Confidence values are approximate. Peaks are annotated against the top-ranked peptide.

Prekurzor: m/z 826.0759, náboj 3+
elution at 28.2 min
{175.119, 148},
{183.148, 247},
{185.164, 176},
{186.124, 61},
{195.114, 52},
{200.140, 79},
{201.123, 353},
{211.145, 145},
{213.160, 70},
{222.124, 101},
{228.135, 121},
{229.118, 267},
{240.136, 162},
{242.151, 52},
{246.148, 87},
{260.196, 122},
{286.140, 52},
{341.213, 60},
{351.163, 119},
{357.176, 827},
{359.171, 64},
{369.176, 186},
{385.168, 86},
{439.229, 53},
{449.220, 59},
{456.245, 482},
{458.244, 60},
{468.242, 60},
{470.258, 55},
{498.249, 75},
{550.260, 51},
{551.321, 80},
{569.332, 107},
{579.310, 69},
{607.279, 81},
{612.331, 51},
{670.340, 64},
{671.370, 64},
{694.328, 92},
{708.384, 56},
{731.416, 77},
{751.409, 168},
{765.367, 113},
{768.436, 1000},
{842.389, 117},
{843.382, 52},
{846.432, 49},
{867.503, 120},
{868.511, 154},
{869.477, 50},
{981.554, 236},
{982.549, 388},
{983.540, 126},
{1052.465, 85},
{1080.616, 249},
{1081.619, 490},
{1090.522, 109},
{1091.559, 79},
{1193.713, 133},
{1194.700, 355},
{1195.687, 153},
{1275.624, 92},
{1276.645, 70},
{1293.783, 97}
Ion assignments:
260.20 → y2+
731.42 → y7+
1090.52 → y10+
1275.62 → y12+
240.14 → b2+
369.18 → b3+
579.31 → b5+
1052.47 → b20++
222.12 → b2-H2O+
351.16 → b3-H2O+
Top hit: (pyro)-EKEPIVGSTDYGKDEDSAEALLK - less likely

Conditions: The sample comes from Mus musculus. The study asks how diabetes changes the retinal proteome and O-glycoproteome in mice. Retinas from streptozotocin-induced diabetic and vehicle-treated control mice were taken 12 weeks after injection and analysed by global GeLC-MS/MS proteomics, with a separate O-glycan enriched workflow. Recorded for this sample: strain: C57BL/6J; material: retina; extract: global proteome (no glycan enrichment). Enzyme used for proteolysis: trypsin. Peptides were fragmented with HCD and the spectra were recorded on LTQ Orbitrap Velos.